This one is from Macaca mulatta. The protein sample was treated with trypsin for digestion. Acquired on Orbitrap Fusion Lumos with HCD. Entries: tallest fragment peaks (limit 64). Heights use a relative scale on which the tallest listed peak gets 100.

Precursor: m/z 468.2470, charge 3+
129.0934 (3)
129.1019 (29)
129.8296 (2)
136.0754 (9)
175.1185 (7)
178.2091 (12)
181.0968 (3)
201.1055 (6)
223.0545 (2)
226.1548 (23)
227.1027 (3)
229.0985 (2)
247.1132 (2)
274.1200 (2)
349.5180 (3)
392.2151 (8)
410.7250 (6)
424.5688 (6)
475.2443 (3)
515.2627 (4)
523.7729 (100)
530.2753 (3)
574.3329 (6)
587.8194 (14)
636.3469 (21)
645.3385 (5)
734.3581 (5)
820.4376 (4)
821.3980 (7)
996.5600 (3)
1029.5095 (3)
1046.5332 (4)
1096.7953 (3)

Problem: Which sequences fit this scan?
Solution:
#1 MPKPEASFSPRR	99%

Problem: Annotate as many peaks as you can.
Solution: 175.1185 [y(1)]; 201.1055 [a(2)]; 226.1548 [internal PK]; 227.1027 [internal PE]; 229.0985 [b(2)]; 349.5180 [y(9)³⁺]; 392.2151 [y(10)³⁺]; 410.7250 [y(7)²⁺]; 424.5688 [y(11)³⁺]; 475.2443 [y(8)²⁺]; 515.2627 [y(9)-NH3²⁺]; 523.7729 [y(9)²⁺]; 587.8194 [y(10)²⁺]; 636.3469 [y(11)²⁺]; 645.3385 [y(5)-NH3]; 820.4376 [y(7)]; 1029.5095 [y(9)-NH3]; 1046.5332 [y(9)]